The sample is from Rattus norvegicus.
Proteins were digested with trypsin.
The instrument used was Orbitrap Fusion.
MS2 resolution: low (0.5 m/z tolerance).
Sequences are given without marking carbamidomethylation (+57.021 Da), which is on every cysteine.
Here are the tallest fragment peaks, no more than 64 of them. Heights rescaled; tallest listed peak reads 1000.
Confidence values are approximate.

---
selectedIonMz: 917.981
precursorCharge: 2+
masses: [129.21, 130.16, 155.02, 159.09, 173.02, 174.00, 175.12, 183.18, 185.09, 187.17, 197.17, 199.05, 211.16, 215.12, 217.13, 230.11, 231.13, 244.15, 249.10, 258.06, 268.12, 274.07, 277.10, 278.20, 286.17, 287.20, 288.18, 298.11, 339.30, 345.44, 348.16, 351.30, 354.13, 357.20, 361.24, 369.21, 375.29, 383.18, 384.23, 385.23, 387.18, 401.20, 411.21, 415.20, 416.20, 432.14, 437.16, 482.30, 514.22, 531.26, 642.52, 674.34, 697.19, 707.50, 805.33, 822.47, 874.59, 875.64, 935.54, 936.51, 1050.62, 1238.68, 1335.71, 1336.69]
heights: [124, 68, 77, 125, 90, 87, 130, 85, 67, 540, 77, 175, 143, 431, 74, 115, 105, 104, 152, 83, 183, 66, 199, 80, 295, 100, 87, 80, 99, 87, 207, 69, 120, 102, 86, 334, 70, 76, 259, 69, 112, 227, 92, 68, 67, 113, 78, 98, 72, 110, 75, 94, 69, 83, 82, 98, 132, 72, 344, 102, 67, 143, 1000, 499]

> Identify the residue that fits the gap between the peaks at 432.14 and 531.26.
The gap equals 99.12 and corresponds to valine (V), which has a residue mass of 99.07.

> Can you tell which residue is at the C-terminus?
Arginine, R.

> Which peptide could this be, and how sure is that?
1) TLATLPGMDLQYVAWR | firm, 99%

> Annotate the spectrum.
159.09 is imm. W | 175.12 is y1 | 187.17 is a2 | 197.17 is b2-H2O | 215.12 is b2 | 258.06 is a3 | 268.12 is b3-H2O | 286.17 is b3 | 361.24 is y2 | 369.21 is b4-H2O | 387.18 is b4 | 415.20 is y3-NH3 | 432.14 is y3 | 482.30 is b5-H2O | 514.22 is y4-NH3 | 531.26 is y4 | 805.33 is y6-NH3 | 822.47 is y6 | 935.54 is y7 | 936.51 is y7 isotope | 1050.62 is y8 | 1238.68 is y10 | 1335.71 is y11 | 1336.69 is y11 isotope

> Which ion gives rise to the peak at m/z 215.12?
m/z 215.12: b2, the first 2 residues (TL), charge 1+.